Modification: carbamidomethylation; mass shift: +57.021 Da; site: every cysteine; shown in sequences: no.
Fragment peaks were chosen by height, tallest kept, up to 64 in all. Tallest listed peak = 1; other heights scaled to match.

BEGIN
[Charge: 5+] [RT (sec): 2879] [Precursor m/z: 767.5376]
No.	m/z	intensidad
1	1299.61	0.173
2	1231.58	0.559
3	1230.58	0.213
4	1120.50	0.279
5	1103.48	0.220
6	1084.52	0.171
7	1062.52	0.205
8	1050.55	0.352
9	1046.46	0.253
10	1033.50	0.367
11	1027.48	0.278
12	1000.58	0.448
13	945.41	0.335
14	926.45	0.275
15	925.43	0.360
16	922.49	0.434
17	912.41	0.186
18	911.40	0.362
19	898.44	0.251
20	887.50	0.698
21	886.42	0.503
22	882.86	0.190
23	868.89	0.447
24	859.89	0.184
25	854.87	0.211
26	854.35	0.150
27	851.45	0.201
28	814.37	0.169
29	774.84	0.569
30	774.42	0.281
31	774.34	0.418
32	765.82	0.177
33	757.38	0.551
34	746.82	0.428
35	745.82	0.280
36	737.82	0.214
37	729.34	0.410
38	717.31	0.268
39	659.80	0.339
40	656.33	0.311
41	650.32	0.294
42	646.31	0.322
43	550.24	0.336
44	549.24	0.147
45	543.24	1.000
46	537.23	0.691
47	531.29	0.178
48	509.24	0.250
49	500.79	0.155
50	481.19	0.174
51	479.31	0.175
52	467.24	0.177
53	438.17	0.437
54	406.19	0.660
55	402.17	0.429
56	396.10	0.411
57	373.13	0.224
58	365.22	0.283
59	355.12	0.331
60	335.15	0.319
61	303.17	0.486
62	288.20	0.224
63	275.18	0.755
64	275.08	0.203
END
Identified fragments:
internal-GGC 275.08
y2 335.15
y3 406.19
b3 467.24
y4 543.24
y5 656.33
y11^2 659.80
y12^2 717.31
b5 729.34
b12-H2O^2 737.82
y13^2 745.82
b12^2 746.82
y6 757.38
y14-NH3^2 765.82
y14^2 774.34
y14^2 13C 774.84
y15^2 854.35
b14-H2O^2 859.89
b14^2 868.89
y16^2 882.86
y7 886.42
b15^2 925.43
b7 945.41
b8 1046.46
b9 1103.48
b10 1231.58
Sequence: RFYFDSETGKCTPFIYGGCGGN(+0.98)GNNFETLHACR
P(correct): 0.90
PTMs: deamidation on N22
Theoretical neutral mass: 3832.6457 Da
Mass error: +1.5 ppm
Explained intensity: 45%
Backbone bonds with an ion: 21 of 32
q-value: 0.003
Observed mass: 3832.652 Da

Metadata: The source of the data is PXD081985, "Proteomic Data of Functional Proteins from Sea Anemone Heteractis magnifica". Proteins of the sea anemone Heteractis magnifica tentacle and column were profiled by integrating transcriptome and shotgun proteomics to catalogue venom and functional protein families. This deposit holds tissue proteome runs; the tissues were compared descriptively. Experimental condition: organism: Heteractis magnifica; material: tentacle tissue. Digest: trypsin. Recorded with HCD fragmentation (instrument: Q Exactive).